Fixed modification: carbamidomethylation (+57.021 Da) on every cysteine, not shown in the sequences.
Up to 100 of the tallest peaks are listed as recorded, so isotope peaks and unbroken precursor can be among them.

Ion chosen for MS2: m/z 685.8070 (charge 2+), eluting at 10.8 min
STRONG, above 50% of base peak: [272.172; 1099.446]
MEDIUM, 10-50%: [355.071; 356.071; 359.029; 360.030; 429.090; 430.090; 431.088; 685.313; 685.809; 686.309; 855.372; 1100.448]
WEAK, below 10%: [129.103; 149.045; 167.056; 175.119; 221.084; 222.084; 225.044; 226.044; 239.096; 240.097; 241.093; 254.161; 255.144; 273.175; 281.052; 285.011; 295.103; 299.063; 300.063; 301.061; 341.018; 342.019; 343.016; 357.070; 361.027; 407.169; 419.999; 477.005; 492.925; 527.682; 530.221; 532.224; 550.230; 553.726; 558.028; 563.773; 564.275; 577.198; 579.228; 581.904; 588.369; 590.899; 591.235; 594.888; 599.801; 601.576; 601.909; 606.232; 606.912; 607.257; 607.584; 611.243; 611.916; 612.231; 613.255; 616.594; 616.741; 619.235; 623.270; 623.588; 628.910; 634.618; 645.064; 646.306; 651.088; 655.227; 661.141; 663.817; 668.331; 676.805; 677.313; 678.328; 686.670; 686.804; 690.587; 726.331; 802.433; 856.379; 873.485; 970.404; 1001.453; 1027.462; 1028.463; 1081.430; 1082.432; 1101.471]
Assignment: EDERYPGHDPR (confidence 0.95)
Mods: none | Elemental formula: C57H83N19O21 | Calculated monoisotopic mass: 1369.6011 Da | Mass error: -1.2 ppm | Matched intensity: 52% | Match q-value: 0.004 | Measured neutral mass: 1369.599 Da
Peak labels: 175.119: y1 | 254.161: y2-H2O | 255.144: y2-NH3 | 272.172: y2 | 273.175: y2 isotope | 407.169: internal PGHD | 530.221: b4 | 550.230: b9++ | 563.773: y9++ | 564.275: y9++ isotope | 676.805: precursor-H2O++ | 678.328: y6 | 685.809: precursor++ | 686.309: precursor++ isotope | 686.804: precursor++ 2nd isotope | 1081.430: b9-H2O | 1082.432: b9-H2O isotope | 1099.446: b9 | 1100.448: b9 isotope

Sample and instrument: Peptides were generated by digestion with trypsin. Tandem mass spectra were obtained on LTQ Orbitrap Elite by means of HCD fragmentation.